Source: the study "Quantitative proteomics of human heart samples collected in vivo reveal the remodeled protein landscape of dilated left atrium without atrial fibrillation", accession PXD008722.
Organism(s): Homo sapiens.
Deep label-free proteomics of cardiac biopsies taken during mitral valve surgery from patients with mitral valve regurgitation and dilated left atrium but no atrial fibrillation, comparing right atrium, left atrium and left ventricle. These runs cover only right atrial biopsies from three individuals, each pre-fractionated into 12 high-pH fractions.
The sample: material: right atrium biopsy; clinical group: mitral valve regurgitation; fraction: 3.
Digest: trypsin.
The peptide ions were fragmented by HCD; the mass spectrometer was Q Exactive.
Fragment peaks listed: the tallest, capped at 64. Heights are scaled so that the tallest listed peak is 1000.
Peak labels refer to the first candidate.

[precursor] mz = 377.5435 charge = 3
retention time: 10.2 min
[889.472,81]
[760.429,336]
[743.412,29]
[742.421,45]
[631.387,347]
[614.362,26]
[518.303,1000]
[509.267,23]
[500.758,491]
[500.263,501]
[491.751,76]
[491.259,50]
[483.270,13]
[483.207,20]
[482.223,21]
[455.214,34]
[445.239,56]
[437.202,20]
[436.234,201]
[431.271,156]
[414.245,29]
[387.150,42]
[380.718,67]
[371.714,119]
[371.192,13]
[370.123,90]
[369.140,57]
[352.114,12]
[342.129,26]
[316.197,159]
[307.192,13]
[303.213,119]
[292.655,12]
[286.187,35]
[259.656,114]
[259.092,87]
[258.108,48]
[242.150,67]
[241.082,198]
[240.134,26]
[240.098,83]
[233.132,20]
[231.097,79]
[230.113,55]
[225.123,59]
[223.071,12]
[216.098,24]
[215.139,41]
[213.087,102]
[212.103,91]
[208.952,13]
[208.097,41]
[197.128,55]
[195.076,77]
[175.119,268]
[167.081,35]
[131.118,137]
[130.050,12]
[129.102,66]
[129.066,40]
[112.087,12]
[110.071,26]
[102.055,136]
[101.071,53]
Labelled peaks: 175.119 = y(1) | 303.213 = y(2) | 431.271 = y(3) | 518.303 = y(4) | 259.656 = y(4) 2+ | 631.387 = y(5) | 316.197 = y(5) 2+ | 760.429 = y(6) | 380.718 = y(6) 2+ | 889.472 = y(7) | 445.239 = y(7) 2+ | 509.267 = y(8) 2+ | 242.150 = b(2) | 371.192 = b(3) | 286.187 = y(2)-NH3 | 414.245 = y(3)-NH3 | 614.362 = y(5)-NH3 | 307.192 = y(5)-H2O 2+ | 742.421 = y(6)-H2O | 371.714 = y(6)-H2O 2+ | 436.234 = y(7)-H2O 2+ | 500.263 = y(8)-H2O 2+ | 500.758 = y(8)-NH3 2+ | 225.123 = b(2)-NH3 | 482.223 = b(4)-H2O | 483.207 = b(4)-NH3 | 216.098 = internal SQ | 230.113 = internal QE-CO | 231.097 = internal EE-CO | 240.098 = internal QE-H2O | 241.082 = internal EE-H2O | 258.108 = internal QE | 259.092 = internal EE | 369.140 = internal QEE-H2O | 387.150 = internal QEE | 101.071 = Imm-Q | 102.055 = Imm-E | 112.087 = Imm-R-NH3
Leading candidate: IQEEISQKR
P(correct): 99%
Chemical formula: C47H83N15O17 | Theoretical neutral mass: 1129.6091 Da | Share of listed intensity explained: 82% | Backbone bonds with an ion: 8 of 8 | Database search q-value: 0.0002 | Source protein: Palmdelphin (PALMD, Q9NP74) | Protein positions: 20-28 | Organism: Homo sapiens | Precursor neutral mass: 1129.609 Da